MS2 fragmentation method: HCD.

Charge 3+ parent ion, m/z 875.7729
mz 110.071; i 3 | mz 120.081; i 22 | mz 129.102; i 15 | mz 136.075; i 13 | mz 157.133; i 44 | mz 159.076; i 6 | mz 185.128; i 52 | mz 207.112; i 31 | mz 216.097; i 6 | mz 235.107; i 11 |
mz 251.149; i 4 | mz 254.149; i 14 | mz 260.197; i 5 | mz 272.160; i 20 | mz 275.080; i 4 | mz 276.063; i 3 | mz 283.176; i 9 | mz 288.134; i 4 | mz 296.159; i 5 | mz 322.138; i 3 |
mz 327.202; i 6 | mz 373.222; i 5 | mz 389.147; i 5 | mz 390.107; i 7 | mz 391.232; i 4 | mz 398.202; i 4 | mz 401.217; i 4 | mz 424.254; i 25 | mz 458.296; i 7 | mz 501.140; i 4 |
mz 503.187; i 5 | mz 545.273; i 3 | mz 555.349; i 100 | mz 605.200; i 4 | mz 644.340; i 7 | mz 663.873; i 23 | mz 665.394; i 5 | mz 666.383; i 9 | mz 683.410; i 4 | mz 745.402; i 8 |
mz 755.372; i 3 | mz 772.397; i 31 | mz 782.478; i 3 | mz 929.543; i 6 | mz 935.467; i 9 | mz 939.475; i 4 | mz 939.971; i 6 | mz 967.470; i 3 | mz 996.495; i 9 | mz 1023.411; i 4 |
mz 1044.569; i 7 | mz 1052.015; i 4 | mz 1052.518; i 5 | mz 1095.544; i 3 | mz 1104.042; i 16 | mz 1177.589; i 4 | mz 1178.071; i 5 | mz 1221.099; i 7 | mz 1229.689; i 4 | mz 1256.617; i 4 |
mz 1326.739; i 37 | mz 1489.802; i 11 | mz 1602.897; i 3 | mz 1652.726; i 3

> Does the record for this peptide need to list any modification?
Yes, the peptide bears carbamidomethylation on C8.

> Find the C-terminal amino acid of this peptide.
Leucine or isoleucine (L/I)

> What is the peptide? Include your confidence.
IASFSQNC(cam)DIYPGKDFVQPPTKI
Confidence in the match: firm
Also possible: none

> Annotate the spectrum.
555.349 y5, 185.128 b2, 157.133 a2, 1326.739 y12, 207.112 int SF-CO, 424.254 int PPTK, 663.873 y12(2+), 120.081 imm F, 272.160 b3, 1104.042 y19(2+), 254.149 b3-H2O, 136.075 imm Y, 235.107 int SF, 1489.802 y13, 283.176 int PGK, 666.383 y6-NH3, 996.495 y17(2+), 745.402 y13(2+), 458.296 y4, 390.107 int NC(cam)D, 1044.569 y9, 1221.099 y21(2+), 644.340 int PGKDFV, 216.097 int SQ, 929.543 y8, 327.202 int PTK, 159.076 int AS, 939.971 y16(2+) isotope, 1052.518 y18-NH3(2+) isotope, 665.394 y6-H2O, 503.187 int NC(cam)DI, 260.197 y2, 389.147 int C(cam)DI, 296.159 int PPT, 939.475 y16(2+), 1229.689 y11, 398.202 int PGKD, 683.410 y6, 275.080 int NC(cam), 401.217 b4-H2O, 1023.411 b9, 1052.015 y18-NH3(2+), 1256.617 y22(2+), 322.138 int SFS, 782.478 y7, 545.273 int PGKDF, 1602.897 y14, 276.063 int C(cam)D

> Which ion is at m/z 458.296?
m/z 458.296 represents y4, namely the last 4 residues (PTKI), charge 1+.

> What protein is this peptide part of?
Kininogen-1 (KNG1, P01042), residues 241 to 263.

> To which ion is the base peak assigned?
Identity of m/z 555.349: y5 - the last 5 residues (PPTKI), charge 1+.

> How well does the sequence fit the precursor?
The error is +0.9 ppm relative to the theoretical m/z of 875.7721.